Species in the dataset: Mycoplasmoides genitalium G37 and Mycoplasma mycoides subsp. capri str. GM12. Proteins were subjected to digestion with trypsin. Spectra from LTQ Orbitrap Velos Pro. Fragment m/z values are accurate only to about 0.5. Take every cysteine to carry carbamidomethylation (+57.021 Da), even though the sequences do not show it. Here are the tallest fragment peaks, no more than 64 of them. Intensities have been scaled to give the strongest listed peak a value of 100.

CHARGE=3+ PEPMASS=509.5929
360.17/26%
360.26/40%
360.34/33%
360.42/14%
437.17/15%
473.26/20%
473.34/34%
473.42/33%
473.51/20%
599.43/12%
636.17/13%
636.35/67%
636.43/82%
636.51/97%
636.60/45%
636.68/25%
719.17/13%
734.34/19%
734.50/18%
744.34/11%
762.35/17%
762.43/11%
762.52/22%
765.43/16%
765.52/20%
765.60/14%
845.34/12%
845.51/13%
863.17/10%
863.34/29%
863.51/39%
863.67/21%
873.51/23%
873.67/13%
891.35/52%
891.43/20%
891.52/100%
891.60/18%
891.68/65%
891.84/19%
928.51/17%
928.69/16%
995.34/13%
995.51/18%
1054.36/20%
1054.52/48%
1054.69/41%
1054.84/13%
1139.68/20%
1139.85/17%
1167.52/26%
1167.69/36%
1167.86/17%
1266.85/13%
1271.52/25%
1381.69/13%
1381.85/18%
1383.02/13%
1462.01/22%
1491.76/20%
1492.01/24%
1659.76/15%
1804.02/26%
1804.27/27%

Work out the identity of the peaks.
y3 360.26
y4 473.34
y5 636.51
y6 765.52
y7 928.51
b6 599.43
b7 762.52
b8 891.52
b9 1054.52
b10 1167.69
b11 1266.85
b8-H2O 873.51

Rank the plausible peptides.
GFHGISYEYIVNK (prob. 99%)

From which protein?
Acetate kinase (ackA, Q6MTX5, Mycoplasma mycoides), residues 173 to 185.

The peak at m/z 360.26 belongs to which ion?
You are looking at y3 at m/z 360.26, which corresponds to the last 3 residues (VNK), charge 1+.

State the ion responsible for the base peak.
m/z 891.52, ion b8, the first 8 residues (GFHGISYE), charge 1+.